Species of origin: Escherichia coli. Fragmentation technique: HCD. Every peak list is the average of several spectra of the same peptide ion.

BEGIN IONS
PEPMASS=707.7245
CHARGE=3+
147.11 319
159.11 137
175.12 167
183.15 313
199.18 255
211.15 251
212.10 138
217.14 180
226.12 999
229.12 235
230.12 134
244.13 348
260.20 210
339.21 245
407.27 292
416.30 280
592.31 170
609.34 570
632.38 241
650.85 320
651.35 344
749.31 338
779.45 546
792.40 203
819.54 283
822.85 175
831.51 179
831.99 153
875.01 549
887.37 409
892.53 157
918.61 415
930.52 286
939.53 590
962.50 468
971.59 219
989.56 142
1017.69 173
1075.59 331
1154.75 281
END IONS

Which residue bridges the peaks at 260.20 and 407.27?
Peak-to-peak difference 147.07; matches phenylalanine (F), residue mass 147.07.

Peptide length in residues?
It has 19 residues.

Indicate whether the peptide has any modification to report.
No reportable modification.

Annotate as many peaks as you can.
| m/z | ion |
|---|---|
| 147.11 | y1+ +K |
| 260.20 | y2+ +L |
| 407.27 | y3+ +F |
| 819.54 | y7+ |
| 918.61 | y8+ +V |
| 1017.69 | y9+ +V |
| 1154.75 | y10+ +H |
| 875.01 | y15++ |
| 939.53 | y16++ +E |
| 244.13 | b3+ +GSV |
| 930.52 | y16-H2O++ |
| 226.12 | b3-H2O+ |
| 229.12 | int(VE) |

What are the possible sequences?
GSVESSEYKHVVLSLVFLK
Assignment confidence: firm, 99%
Next best: none found

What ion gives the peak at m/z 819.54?
You are looking at y7+ at m/z 819.54, which corresponds to the last 7 residues (LSLVFLK), charge 1+.

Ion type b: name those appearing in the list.
b3.